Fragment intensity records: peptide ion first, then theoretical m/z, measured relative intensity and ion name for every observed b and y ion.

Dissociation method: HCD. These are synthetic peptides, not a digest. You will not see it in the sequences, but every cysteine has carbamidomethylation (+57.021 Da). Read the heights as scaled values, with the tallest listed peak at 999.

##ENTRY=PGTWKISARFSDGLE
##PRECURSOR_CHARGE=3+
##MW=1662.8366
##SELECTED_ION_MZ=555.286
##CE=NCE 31
"idx","peak_mz","I","assignment"
"1","148.060","629","y1+"
"2","155.081","40","b2+"
"3","256.129","60","b3+"
"4","261.145","40","y2+"
"5","342.197","20","b6++"
"6","442.208","40","b4+"
"7","570.303","50","b5+"
"8","616.333","30","b11++"
"9","673.846","90","b12++"
"10","683.388","20","b6+"
"11","702.357","999","b13++"
"12","758.899","460","b14++"
"13","783.899","40","y14++"
"14","981.464","40","y9+"
"15","1403.707","20","b13+"
$$$$

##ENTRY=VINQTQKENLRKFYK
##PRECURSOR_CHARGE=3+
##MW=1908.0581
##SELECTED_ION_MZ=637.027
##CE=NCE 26
"idx","peak_mz","I","assignment"
"1","147.113","50","y1+"
"2","213.160","150","b2+"
"3","310.176","30","y2+"
"4","327.203","40","b3+"
"5","455.261","10","b4+"
"6","484.787","30","y7++"
"7","556.309","10","b5+"
"8","613.356","40","y9++"
"9","677.385","40","y10++"
"10","727.909","160","y11++"
"11","791.939","120","y12++"
"12","800.452","20","b13++"
"13","848.960","999","y13++"
"14","881.984","110","b14++"
"15","905.502","100","y14++"
"16","1055.548","60","b9+"
$$$$

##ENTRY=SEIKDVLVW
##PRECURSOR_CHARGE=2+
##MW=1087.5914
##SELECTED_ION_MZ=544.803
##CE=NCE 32
"idx","peak_mz","I","assignment"
"1","205.097","999","y1+"
"2","217.082","100","b2+"
"3","304.166","210","y2+"
"4","330.166","40","b3+"
"5","417.250","20","y3+"
"6","458.261","30","b4+"
"7","573.288","150","b5+"
"8","672.356","270","b6+"
"9","759.440","30","y6+"
"10","785.440","370","b7+"
"11","872.524","40","y7+"
"12","884.509","160","b8+"
$$$$